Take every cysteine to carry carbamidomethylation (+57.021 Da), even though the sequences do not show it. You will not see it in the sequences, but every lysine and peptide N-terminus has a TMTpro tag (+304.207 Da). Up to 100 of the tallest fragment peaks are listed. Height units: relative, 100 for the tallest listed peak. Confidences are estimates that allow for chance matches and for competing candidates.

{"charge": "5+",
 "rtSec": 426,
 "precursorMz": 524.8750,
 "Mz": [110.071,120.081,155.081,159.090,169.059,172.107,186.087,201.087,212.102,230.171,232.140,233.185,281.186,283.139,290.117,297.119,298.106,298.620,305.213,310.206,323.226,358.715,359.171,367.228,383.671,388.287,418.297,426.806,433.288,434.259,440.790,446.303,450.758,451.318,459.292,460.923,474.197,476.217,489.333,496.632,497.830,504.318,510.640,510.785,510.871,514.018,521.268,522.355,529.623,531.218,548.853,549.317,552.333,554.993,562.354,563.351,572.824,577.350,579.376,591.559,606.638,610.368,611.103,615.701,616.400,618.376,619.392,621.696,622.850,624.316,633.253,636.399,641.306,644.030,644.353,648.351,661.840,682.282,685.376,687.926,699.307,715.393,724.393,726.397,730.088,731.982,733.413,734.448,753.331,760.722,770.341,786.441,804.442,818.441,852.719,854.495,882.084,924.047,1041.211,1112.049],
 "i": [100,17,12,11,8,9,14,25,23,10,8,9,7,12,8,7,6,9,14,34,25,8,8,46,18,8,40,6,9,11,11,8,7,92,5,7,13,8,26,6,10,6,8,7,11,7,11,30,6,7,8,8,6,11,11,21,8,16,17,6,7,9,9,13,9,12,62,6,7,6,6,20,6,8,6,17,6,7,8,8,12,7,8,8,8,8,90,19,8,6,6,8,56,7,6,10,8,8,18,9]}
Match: LAEDAPNFDGPAAEGQPGQK
Estimated confidence: highly likely, 90%
Calculated monoisotopic mass: 2619.3426 Da | Intensity explained: 29% | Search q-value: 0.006 | Source protein: Eukaryotic translation initiation factor 4 gamma 2 (EIF4G2, P78344) | Species: Homo sapiens | Measured neutral mass: 2619.339 Da | Residues whose order the peaks leave open: D4-A5, P6-Q16
Assignments:
120.081 → F immonium
283.139 → int. APN
305.213 → tag ion
358.715 → y(4)-NH3²⁺
359.171 → int. PNF
367.228 → y(4)²⁺
418.297 → b(1)
451.318 → y(1)
474.197 → int. PNFD
489.333 → b(2)
521.268 → parent-H2O⁵⁺
531.218 → int. PNFDG
562.354 → y(2)-NH3
579.376 → y(2)
618.376 → b(3)
636.399 → y(3)
715.393 → b(4)-H2O
804.442 → b(5)

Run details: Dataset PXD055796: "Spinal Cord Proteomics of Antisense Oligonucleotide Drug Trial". The specimen is from Homo sapiens. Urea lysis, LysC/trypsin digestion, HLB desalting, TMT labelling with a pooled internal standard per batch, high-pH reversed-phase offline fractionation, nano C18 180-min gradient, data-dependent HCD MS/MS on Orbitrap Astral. Digested with trypsin. Note that the data were acquired on Orbitrap Astral with HCD fragmentation.